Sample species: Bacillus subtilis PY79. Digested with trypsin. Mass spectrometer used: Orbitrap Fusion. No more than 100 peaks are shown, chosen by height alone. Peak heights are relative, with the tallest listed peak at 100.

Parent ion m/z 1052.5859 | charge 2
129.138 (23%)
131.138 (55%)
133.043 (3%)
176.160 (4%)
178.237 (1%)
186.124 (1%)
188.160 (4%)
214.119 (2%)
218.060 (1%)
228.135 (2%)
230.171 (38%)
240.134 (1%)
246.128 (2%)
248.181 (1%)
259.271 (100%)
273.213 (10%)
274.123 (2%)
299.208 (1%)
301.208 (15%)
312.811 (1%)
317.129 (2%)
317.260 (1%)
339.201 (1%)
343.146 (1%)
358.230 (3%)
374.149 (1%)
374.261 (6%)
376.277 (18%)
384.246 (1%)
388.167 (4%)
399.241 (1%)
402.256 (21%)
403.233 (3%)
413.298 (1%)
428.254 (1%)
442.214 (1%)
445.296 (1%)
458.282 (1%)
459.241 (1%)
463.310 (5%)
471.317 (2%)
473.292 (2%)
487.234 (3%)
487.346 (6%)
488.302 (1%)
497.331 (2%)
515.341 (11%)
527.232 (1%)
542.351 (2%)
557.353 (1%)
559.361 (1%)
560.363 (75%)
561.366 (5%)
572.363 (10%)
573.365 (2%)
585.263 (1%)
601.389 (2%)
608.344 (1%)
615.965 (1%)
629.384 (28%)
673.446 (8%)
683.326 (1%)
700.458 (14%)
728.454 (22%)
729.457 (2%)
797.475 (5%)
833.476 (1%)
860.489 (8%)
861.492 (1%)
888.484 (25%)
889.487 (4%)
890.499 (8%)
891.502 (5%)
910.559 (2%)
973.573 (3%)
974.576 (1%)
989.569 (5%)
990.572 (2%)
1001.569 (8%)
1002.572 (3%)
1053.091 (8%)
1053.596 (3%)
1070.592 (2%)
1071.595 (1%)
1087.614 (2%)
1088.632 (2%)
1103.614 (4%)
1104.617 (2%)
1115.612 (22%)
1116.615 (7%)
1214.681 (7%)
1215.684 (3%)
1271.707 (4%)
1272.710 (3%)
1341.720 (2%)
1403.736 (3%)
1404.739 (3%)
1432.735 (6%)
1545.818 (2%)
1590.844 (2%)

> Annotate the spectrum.
376.28 -> y1 +K[TMT6plex], 463.31 -> y2 +S, 560.36 -> y3 +P, 673.45 -> y4 +I, 833.48 -> y5 +C[Carbamidomethyl], 890.50 -> y6 +G, 989.57 -> y7 +V, 1103.61 -> y8 +N, 301.21 -> b1 +[TMT6plex]-A, 402.26 -> b2 +T, 515.34 -> b3 +L, 572.36 -> b4 +G, 629.38 -> b5 +G, 728.45 -> b6 +V, 888.48 -> b7 +C[Carbamidomethyl], 1001.57 -> b8 +L, 1115.61 -> b9 +N, 1214.68 -> b10 +V, 1271.71 -> b11 +G, 445.30 -> y2-H2O, 542.35 -> y3-H2O, 384.25 -> b2-H2O, 497.33 -> b3-H2O, 273.21 -> a1, 374.26 -> a2, 487.35 -> a3, 601.39 -> a5, 700.46 -> a6, 860.49 -> a7, 973.57 -> a8, 1087.61 -> a9, 186.12 -> int NV-CO, 214.12 -> int NV, 218.06 -> int GC[Carbamidomethyl], 228.14 -> int LN, 246.13 -> int C[Carbamidomethyl]L-CO, 274.12 -> int C[Carbamidomethyl]L, 317.13 -> int GVC[Carbamidomethyl], 374.15 -> int GGVC[Carbamidomethyl], 388.17 -> int C[Carbamidomethyl]LN, 487.23 -> int VC[Carbamidomethyl]LN, 133.04 -> imm. C(cam), 230.17 -> whole tag, 129.14 -> reporter ion, 131.14 -> reporter ion, 561.37 -> y3 iso1, 573.37 -> b4 iso1, 729.46 -> b6 iso1, 861.49 -> a7 iso1, 889.49 -> b7 iso1, 891.50 -> y6 iso1, 974.58 -> a8 iso1, 990.57 -> y7 iso1, 1002.57 -> b8 iso1, 1104.62 -> y8 iso1, 1116.62 -> b9 iso1, 1215.68 -> b10 iso1, 1272.71 -> b11 iso1

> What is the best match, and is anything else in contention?
1. [TMT6plex]-ATLGGVC[Carbamidomethyl]LNVGC[Carbamidomethyl]IPSK[TMT6plex] - very strong

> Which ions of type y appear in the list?
y1, y2, y3, y4, y5, y6, y7 and y8.

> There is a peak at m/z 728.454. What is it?
m/z 728.454, ion b6, the first 6 residues (ATLGGV), charge 1+.

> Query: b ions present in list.
b1, b2, b3, b4, b5, b6, b7, b8, b9, b10 and b11.